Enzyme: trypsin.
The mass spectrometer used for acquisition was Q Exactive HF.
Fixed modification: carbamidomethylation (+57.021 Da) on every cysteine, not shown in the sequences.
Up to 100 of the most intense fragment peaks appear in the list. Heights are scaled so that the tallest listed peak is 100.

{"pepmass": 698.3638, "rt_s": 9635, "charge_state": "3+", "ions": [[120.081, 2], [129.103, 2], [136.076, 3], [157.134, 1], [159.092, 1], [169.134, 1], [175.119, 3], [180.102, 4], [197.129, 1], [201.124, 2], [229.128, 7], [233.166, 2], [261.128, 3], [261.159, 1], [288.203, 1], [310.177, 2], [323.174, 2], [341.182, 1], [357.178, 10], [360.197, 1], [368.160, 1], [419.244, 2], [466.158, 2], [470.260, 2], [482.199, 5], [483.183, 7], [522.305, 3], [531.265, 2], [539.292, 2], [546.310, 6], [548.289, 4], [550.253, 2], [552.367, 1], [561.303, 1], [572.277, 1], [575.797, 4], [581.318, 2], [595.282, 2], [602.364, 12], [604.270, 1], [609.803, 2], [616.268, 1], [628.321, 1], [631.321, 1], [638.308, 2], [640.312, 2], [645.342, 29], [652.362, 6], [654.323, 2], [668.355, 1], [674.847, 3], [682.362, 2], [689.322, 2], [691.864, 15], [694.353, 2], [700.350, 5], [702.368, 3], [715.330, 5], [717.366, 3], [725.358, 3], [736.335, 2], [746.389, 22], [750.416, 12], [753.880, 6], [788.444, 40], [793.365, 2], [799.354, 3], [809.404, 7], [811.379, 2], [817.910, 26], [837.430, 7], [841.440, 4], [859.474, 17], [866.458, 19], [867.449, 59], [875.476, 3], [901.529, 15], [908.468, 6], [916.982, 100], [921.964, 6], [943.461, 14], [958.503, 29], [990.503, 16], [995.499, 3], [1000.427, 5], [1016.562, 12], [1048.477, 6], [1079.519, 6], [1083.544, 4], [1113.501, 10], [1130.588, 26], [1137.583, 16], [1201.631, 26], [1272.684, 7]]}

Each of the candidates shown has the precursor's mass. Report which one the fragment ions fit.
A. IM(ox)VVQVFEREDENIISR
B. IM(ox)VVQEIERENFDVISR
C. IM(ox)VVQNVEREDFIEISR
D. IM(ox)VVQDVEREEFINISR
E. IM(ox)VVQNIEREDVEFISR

Answer E: IM(ox)VVQNIEREDVEFISR.

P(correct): 0.99
Assignments: y1 175.119, y4 522.305, y6 750.416, y9++ 575.797, y10++ 640.312, y12++ 753.880, y13++ 817.910, y14++ 867.449, y15++ 916.982, y16++ 990.503, b2 261.128, b3 360.197, y10-H2O++ 631.321, y13-NH3++ 809.404, y15-NH3++ 908.468, y16-CH4SO++ 958.503, b2-CH4SO 197.129, int(NIE) 357.178, imm. F 120.081